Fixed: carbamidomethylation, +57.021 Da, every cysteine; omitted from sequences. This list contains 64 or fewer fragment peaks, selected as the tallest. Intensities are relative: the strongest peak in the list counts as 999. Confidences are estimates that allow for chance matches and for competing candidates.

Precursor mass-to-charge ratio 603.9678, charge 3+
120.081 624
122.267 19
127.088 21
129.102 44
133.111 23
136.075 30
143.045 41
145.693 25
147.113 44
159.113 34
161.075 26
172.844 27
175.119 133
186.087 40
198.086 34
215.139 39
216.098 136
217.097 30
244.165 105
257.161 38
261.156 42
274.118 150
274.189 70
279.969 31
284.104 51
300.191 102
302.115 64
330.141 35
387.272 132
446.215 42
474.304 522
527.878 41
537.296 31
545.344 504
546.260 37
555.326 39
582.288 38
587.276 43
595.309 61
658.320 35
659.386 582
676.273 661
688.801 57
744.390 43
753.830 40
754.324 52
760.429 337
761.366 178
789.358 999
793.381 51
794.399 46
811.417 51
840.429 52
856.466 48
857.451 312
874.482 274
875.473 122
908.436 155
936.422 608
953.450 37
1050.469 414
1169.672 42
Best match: GMTRDDLFNTNASIVR
Estimated probability: 99%
Competing matches: none close
Calculated mass: 1808.8839 Da; Precursor mass error: -1.3 ppm; From protein: Malate dehydrogenase (LOC113495992, A0A7E5VRR1); Cleavage: one end was not made by the enzyme; Residues whose order the peaks leave open: G1-M2, T3-R4
Assignments: 120.081 [imm. F], 161.075 [a2], 175.119 [y1], 186.087 [int(NA)], 198.086 [int(NT-H2O)], 216.098 [int(NT)], 257.161 [y2-NH3], 274.189 [y2], 300.191 [int(SIV)], 330.141 [int(NTN)], 387.272 [y3], 446.215 [b4], 474.304 [y4], 545.344 [y5], 659.386 [y6], 676.273 [b6], 760.429 [y7], 761.366 [a7], 789.358 [b7], 811.417 [y14++], 856.466 [y8-H2O], 857.451 [y8-NH3], 874.482 [y8], 908.436 [a8], 936.422 [b8], 1050.469 [b9]

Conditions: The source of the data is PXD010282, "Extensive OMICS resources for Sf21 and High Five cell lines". The study covers Spodoptera frugiperda and Trichoplusia ni. Sample details: strain: High Five; material: cells; extract: tryptic peptides, high pH reversed-phase prefractionated; method: MaxQuant Andromeda peak list, HCD FTMS. Digestion: trypsin. Fragments with a clear isotope pattern were recalculated as singly charged ions.